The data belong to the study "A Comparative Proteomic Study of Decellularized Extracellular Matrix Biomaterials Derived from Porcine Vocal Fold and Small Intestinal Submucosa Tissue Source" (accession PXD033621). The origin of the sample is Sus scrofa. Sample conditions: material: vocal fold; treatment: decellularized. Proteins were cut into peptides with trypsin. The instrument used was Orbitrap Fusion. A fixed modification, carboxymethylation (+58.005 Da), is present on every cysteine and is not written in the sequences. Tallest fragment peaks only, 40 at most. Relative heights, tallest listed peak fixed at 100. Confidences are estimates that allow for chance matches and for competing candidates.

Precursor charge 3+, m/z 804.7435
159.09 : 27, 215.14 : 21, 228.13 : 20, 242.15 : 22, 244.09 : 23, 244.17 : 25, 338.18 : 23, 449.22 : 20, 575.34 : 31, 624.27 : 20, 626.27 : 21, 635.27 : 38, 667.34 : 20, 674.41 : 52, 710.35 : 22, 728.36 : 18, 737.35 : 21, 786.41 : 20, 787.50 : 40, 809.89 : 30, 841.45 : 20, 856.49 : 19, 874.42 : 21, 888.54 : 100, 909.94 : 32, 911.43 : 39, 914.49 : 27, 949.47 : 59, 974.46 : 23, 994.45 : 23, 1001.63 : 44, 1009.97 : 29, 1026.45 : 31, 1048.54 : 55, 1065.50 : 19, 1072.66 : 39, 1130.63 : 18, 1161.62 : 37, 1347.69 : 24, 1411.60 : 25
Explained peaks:
888.54	y8
674.41	y6
1001.63	y9
787.50	y7
1072.66	y10
911.43	b8
635.27	b11++
1026.45	b9
575.34	y5
1411.60	b13
244.09	int. DQ
338.18	b3
215.14	int. LT
626.27	b11-H2O++
667.34	b6
Call: LSHVTEDEDQDAALTIVTVLDK
Chance of being right: 99%
Also possible: n/a
PTMs: none
Mass error: +0.8 ppm
Explained intensity: 46%
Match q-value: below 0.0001
Residues whose order the peaks leave open: L1-H3, V4-E6, D7-E8, Q10-D11, T18-K22